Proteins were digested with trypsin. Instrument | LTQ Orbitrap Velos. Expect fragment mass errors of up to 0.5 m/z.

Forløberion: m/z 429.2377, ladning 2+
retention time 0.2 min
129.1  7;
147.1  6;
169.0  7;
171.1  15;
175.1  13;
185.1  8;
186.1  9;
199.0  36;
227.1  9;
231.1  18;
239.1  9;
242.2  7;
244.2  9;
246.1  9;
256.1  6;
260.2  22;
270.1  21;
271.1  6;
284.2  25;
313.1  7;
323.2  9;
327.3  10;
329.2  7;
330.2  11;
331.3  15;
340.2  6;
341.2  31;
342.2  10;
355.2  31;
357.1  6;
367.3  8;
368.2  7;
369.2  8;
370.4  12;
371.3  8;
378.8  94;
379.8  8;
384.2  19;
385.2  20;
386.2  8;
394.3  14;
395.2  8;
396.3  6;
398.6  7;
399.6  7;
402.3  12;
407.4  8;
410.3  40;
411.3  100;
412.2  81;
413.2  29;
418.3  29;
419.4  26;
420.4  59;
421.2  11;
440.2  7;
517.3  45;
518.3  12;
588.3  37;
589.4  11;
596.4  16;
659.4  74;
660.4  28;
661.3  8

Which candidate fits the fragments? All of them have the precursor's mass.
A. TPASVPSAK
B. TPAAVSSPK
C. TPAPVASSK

Candidate B: TPAAVSSPK.

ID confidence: almost certain
Explained peaks: 129.1 (y1-H2O) | 147.1 (y1) | 171.1 (a2) | 199.0 (b2) | 227.1 (y2-NH3) | 242.2 (a3) | 244.2 (y2) | 270.1 (b3) | 323.2 (b4-H2O) | 330.2 (y7++) | 331.3 (y3) | 341.2 (b4) | 378.8 (y8++) | 418.3 (y4) | 420.4 (prec-H2O++) | 440.2 (b5) | 517.3 (y5) | 518.3 (y5 iso1) | 588.3 (y6) | 589.4 (y6 iso1) | 596.4 (b7-H2O) | 659.4 (y7) | 660.4 (y7 iso1)